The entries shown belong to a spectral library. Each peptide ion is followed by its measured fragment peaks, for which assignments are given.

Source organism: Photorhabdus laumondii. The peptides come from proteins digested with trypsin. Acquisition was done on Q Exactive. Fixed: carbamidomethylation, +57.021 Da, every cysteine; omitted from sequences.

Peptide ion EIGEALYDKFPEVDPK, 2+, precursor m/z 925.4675
129.103 9 y1-H2O+
130.086 2 y1-NH3+
136.076 2 imm Y
147.113 8 y1+
175.119 1
187.072 8 int GE
197.129 3
201.087 2 int EA
209.128 1
215.139 13 a2+
225.124 3 b2-H2O+
226.155 11 y2-H2O+
227.103 1 int PE
243.134 4 b2+
244.166 100 y2+
249.160 2 int LY-CO
258.109 11 int GEA
277.155 1 int LY
282.146 2 b3-H2O+
300.156 2 b3+
314.171 2 int EAL
341.145 1
359.193 5 y3+
371.192 4 int IGEA
383.193 1
387.151 2
407.193 2 int YDK
411.188 5 b4-H2O+
429.199 3 b4+
441.197 5 int PEVD
455.213 1
458.262 4 y4+
464.216 1
472.242 3 a5+
482.225 7 b5-H2O+
500.235 7 b5+
534.258 1
554.261 2 int YDKF
567.309 1
568.302 1
585.326 3 a6+
588.266 3
595.310 4 b6-H2O+
613.320 5 b6+
663.298 2
667.343 2
675.853 1 y11++
684.357 15 y6+
711.371 3 y12++
716.362 5
738.383 2
748.388 1 a7+
758.374 2 b7-H2O+
775.894 1 y13++
776.388 3 b7+
804.402 7 y14++
831.412 11
860.943 1 y15++
861.446 2 y15++ iso1
879.425 1
891.406 2 b8+
916.461 9 precursor-H2O++
959.520 6 y8+
994.452 7
1007.468 1
1019.505 3 b9+
1074.548 8 y9+
1107.541 4
1138.576 2 a10+
1148.564 6 b10-H2O+
1166.574 13 b10+
1178.574 3
1196.638 3
1237.611 15 y10+
1307.625 1
1350.695 6 y11+
1364.643 5
1392.668 2 b12+
1421.733 5 y12+
1491.738 2 b13+
1588.755 6 b14-H2O+
1606.768 23 b14+
Probability correct: 0.99